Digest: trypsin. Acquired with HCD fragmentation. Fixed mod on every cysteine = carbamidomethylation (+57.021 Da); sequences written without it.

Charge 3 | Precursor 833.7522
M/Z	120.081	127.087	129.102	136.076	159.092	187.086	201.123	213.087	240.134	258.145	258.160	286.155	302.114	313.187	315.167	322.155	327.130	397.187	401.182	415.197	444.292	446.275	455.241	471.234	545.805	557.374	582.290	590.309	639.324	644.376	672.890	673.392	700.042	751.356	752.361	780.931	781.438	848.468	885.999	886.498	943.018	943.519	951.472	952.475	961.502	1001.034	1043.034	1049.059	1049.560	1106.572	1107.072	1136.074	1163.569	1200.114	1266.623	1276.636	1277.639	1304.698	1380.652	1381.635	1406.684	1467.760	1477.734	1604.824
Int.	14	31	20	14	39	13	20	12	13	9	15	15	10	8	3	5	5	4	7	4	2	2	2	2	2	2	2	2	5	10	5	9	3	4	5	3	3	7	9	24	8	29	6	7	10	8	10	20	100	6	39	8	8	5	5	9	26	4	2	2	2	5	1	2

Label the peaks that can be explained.
Imm-F 120.08 | y1-H2O 129.10 | Imm-Y 136.08 | Imm-W 159.09 | a2 201.12 | b3-H2O 397.19 | b3 415.20 | y3 446.28 | internal FGLH 455.24 | internal GLHY 471.23 | y9++ 545.81 | y5 644.38 | y7 848.47 | y16++ 961.50 | y17++ 1043.03 | y18++ 1136.07 | y11 1304.70 | y12 1467.76 | y13 1604.82

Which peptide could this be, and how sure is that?
EVWYFGLHYVDNKGFPTWLK
Probability: 99%